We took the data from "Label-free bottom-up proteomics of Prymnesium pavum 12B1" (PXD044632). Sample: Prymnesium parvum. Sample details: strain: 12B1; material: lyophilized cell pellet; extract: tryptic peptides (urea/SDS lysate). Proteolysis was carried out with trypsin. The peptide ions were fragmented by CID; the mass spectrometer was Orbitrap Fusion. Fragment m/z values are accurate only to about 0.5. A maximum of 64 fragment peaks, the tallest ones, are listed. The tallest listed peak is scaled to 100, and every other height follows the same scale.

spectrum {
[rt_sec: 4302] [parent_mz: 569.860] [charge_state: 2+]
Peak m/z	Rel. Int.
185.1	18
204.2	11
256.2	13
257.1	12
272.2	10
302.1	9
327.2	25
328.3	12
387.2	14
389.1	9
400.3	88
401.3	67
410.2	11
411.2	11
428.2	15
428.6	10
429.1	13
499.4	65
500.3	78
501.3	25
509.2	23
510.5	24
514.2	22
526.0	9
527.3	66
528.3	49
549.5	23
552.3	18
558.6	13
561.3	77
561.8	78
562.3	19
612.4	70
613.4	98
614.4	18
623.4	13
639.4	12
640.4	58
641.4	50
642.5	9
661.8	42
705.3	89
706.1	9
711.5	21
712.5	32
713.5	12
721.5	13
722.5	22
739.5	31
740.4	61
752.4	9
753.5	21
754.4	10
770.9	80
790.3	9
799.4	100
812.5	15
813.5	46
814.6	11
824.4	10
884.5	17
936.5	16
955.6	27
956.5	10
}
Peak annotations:
- 204.2: y2
- 400.3: y4
- 499.4: y5
- 612.4: y6
- 711.5: y7
- 812.5: y8
- 185.1: b2
- 256.2: b3
- 327.2: b4
- 428.2: b5
- 527.3: b6
- 640.4: b7
- 739.5: b8
- 509.2: b6-H2O
- 721.5: b8-H2O
Best hit: IAAATVLVPVGK [firm]
Theoretical neutral mass: 1137.7121 Da | Matched intensity: 27% | Cleavages seen: 8 of 11 | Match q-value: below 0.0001 | Protein's organism: Prymnesium parvum | Neutral mass: 1137.705 Da | Stretches of unproven order: I1-A2, P9-V10, G11-K12